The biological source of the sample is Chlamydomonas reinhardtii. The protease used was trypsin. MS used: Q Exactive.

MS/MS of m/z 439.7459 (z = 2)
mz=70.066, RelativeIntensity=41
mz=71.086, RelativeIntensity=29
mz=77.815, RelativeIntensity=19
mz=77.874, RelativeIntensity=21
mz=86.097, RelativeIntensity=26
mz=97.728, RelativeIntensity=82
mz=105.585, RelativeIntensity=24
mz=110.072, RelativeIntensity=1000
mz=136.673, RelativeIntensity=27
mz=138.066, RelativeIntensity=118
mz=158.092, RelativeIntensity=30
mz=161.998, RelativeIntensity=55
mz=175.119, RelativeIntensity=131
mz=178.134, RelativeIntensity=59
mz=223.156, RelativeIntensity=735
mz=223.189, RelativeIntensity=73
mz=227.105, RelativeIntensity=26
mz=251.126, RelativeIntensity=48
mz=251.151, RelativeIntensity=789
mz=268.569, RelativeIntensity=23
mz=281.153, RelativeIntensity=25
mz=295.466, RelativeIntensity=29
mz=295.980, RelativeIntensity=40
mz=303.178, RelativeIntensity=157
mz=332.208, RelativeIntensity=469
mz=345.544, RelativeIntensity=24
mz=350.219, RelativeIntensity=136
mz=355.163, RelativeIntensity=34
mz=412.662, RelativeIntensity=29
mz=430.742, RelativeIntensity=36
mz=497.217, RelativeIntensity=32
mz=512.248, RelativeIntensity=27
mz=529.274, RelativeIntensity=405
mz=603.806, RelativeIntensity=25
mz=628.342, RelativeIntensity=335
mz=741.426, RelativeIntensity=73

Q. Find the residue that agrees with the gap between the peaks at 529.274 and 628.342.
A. A difference of 99.068 is observed; it matches valine (V), residue mass 99.068.

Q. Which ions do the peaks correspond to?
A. 175.119 [y1 +R]; 303.178 [y3 +GA]; 529.274 [y5 +PE]; 628.342 [y6 +V]; 741.426 [y7 +L]; 251.151 [b2 +HL]; 350.219 [b3 +V]; 158.092 [y1-NH3]; 512.248 [y5-NH3]; 332.208 [b3-H2O]; 223.156 [a2]; 430.742 [parent-H2O++]; 227.105 [internal-PE]; 355.163 [internal-PEGA]; 70.066 [P immonium]; 86.097 [L/I immonium]; 110.072 [H immonium]

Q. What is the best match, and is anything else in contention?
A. HLVPEGAR (confidence 0.99)

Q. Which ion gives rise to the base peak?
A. That's H immonium at m/z 110.072, in other words the immonium ion of histidine.

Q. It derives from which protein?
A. Acetyltransferase component of pyruvate dehydrogenase complex (CHLRE_09g386735v5, A0A2K3DCF4), residues 111 to 118.

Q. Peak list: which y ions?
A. y1, y3, y5, y6 and y7.

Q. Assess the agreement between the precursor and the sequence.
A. theoretical_mz=439.7458; error=+0.3 ppm.